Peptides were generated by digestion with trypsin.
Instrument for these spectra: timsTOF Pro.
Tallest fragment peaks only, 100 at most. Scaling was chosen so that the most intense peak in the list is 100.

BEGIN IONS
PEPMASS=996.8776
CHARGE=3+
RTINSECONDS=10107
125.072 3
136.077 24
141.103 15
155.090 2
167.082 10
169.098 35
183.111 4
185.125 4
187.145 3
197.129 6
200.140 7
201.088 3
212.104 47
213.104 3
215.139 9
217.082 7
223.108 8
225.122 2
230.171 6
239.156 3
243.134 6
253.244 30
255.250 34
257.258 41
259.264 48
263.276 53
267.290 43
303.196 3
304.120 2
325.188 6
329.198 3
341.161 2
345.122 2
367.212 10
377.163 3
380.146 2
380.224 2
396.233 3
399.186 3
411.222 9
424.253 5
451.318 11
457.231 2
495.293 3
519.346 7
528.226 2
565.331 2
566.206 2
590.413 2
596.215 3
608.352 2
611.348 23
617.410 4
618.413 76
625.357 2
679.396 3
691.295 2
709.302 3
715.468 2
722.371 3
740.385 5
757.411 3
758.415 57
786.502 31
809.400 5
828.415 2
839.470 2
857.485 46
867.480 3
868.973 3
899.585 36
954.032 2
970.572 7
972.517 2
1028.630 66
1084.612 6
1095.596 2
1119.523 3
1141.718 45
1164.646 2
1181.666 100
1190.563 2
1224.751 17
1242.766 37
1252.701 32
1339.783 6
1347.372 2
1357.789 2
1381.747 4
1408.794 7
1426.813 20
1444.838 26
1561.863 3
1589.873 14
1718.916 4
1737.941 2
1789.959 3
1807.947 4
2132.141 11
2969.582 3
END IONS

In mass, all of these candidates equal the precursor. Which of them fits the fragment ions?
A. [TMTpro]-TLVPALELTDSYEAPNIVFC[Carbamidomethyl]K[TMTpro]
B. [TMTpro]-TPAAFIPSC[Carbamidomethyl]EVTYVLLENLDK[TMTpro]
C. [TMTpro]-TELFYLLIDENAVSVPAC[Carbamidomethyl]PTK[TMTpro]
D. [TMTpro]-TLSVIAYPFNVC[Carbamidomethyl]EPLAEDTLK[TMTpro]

A - [TMTpro]-TLVPALELTDSYEAPNIVFC[Carbamidomethyl]K[TMTpro].

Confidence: 99%
Peak labels: 451.318 y1 +K[TMTpro]; 611.348 y2 +C[Carbamidomethyl]; 758.415 y3 +F; 857.485 y4 +V; 970.572 y5 +I; 1084.612 y6 +N; 1181.666 y7 +P; 1252.701 y8 +A; 1381.747 y9 +E; 519.346 b2 +[TMTpro]-TL; 618.413 b3 +V; 715.468 b4 +P; 786.502 b5 +A; 899.585 b6 +L; 1028.630 b7 +E; 1141.718 b8 +L; 1242.766 b9 +T; 1357.789 b10 +D; 1807.947 b14; 2132.141 b17 +PNI; 839.470 y4-H2O; 1164.646 y7-NH3; 1224.751 b9-H2O; 1339.783 b10-H2O; 1426.813 b11-H2O; 1589.873 b12-H2O; 1718.916 b13-H2O; 1789.959 b14-H2O; 590.413 a3; 141.103 internal-PA-CO; 169.098 internal-PA; 187.145 internal-LT-CO; 197.129 internal-VP; 201.088 internal-EA; 212.104 internal-PN; 215.139 internal-LT; 217.082 internal-TD; 225.122 internal-LE-H2O; 243.134 internal-LE; 325.188 internal-PNI; 380.146 internal-SYE; 411.222 internal-PALE; 424.253 internal-PNIV; 625.357 internal-PALELT; 136.077 immonium Y